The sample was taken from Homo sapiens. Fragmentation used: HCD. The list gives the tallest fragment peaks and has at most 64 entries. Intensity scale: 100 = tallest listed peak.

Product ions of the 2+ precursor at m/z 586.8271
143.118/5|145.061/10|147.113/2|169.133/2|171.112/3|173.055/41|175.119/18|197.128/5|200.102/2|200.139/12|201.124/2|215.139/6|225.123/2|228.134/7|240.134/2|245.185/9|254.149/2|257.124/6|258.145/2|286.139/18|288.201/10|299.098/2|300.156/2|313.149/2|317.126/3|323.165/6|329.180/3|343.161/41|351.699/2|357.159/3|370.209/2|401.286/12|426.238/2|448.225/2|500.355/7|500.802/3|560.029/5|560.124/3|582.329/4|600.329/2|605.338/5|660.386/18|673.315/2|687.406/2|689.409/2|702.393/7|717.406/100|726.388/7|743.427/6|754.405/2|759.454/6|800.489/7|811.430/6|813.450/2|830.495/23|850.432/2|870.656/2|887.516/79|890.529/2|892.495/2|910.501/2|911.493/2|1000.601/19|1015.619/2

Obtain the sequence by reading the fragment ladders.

Precursor record: m/z 586.8271 | charge 2+ | neutral mass 1171.640 Da.

The y ladder begins at 19.018 (water plus a proton) and is read from the C-terminus:
y1 175.119: +156.101 = R
y2 288.201: +113.082 = L/I
y3 401.286: +113.085 = L/I
y4 500.355: +99.069 = V
y5 660.386: +160.031 = C(+57.02)
y6 717.406: +57.020 = G
y7 830.495: +113.089 = L/I
y8 887.516: +57.021 = G
y9 1000.601: +113.085 = L/I
Intact peptide (MH+) less the final y ion: 172.05 = a gap that could be D + G

b fragments, read from the N-terminus, starting with one proton (1.007):
b(n) 173.055: +172.048 = a gap that could be D + G
b(n) 286.139: +113.084 = L/I
b(n) 343.161: +57.022 = G

The steps fix <gap 172.048>LGLGC(cam)VLLR, where a mass stands for residues that they leave open. Leu and Ile weigh the same, so both are written L.

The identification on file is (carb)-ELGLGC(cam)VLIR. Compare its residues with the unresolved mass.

The gap of 172.048 is (carb)-E, calculated 172.048.
Its calculated mass is 1171.638 Da, and the precursor gives 1171.640.

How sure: high
Fragment annotation: 143.118 internal LG-CO; 145.061 a1; 171.112 internal LG; 173.055 b1; 175.119 y1; 228.134 internal GLG; 258.145 a2; 286.139 b2; 288.201 y2; 317.126 internal GC(cam)V; 343.161 b3; 401.286 y3; 500.355 y4; 500.802 y9(2+); 660.386 y5; 717.406 y6; 830.495 y7; 887.516 y8; 1000.601 y9